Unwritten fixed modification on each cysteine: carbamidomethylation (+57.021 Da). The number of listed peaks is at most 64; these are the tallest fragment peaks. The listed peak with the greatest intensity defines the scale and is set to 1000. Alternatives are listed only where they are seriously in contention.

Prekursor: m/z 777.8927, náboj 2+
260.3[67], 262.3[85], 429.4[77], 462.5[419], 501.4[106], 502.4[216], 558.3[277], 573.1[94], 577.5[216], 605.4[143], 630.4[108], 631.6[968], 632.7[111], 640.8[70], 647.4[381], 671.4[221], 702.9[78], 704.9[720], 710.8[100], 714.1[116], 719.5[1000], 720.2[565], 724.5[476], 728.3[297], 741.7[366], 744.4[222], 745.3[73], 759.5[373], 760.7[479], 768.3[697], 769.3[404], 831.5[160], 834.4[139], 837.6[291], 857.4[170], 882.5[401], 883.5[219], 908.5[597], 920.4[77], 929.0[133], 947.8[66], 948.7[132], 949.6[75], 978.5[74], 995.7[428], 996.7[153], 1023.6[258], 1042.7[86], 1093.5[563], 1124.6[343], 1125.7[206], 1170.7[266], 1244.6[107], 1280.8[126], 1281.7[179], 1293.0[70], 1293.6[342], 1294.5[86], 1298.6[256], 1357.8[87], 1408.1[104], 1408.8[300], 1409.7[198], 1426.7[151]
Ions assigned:
m/z 262.3: y2+ +DK
m/z 462.5: y4+ +SL
m/z 724.5: y6+ +FD
m/z 837.6: y7+ +I
m/z 908.5: y8+ +A
m/z 1023.6: y9+ +D
m/z 1170.7: y10+ +F
m/z 1426.7: y12+ +QQ
m/z 714.1: y12++
m/z 647.4: b5+
m/z 831.5: b7+ +AI
m/z 978.5: b8+ +F
m/z 1293.6: b11+ +DSL
m/z 1408.8: b12+ +D
m/z 1280.8: y11-H2O+
m/z 1281.7: y11-NH3+
m/z 640.8: y11-H2O++
m/z 630.4: b5-NH3+
m/z 704.9: b12++ or y12-H2O++
m/z 1294.5: b11+ 13C
m/z 1409.7: b12+ 13C
Peptide candidates: {"KQQFDAIFDSLDK": "confident"}
Mods: none
Chemical formula: C70H107N17O23
Cleavages seen: 10 of 12
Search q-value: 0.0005
From protein: EH domain-containing and endocytosis protein 1 (EDE1, P34216)

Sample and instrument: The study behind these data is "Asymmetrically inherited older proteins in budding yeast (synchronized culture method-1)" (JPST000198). The sample was sourced from Saccharomyces cerevisiae. Recorded for this sample: material: mother cells; treatment: alpha-factor synchronization; time: one cell cycle after G1 release; fraction: fraction 4. Digestion: trypsin. Instrument for these spectra: LTQ Orbitrap. Fragment masses are of low resolution, good to about 0.5 m/z.